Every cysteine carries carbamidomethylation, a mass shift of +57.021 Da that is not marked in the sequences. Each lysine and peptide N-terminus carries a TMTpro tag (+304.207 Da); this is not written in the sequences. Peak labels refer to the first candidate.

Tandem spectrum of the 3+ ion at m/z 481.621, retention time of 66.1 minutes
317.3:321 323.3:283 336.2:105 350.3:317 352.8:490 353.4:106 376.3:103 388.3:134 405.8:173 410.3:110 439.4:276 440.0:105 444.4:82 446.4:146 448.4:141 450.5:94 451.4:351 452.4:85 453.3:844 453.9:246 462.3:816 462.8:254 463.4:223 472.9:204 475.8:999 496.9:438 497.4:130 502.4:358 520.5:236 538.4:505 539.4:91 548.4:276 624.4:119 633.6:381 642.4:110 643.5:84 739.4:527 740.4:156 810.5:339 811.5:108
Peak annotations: 451.4 (y1); 538.4 (y2); 462.3 (y6^2); 520.5 (b2); 353.4 (b4^2); 453.3 (b6^2); 496.9 (b7^2); 444.4 (b6-18^2); 475.8 (p-18^3); 452.4 (y1 13C); 539.4 (y2 13C)
Proposed peptide: TNNAISSK (probable)
Mods: only the fixed ones | Molecular formula: C49[13C]14H109N13[15N]4O20 | Monoisotopic mass: 1441.8386 Da | Cleavages seen: 4 of 7 | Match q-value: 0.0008 | Source protein: Serine/threonine-protein kinase Nek1 (NEK1, Q96PY6) | Precursor neutral mass: 1441.841 Da | Stretches of unproven order: T1-N2, N3-A4, I5-S6

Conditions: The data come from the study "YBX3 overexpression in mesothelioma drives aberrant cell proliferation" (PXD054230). Species sampled: Homo sapiens. The sample: material: cultured cells; extract: OOPS interface (RNA-bound proteins); mixed conditions: mesothelioma patient-derived cell lines 7T, 8T, 13T and healthy primary control cells. Digestion was done with trypsin. Instrument used: Orbitrap Fusion Lumos. Fragmentation used: CID. Fragment m/z values are accurate only to about 0.5.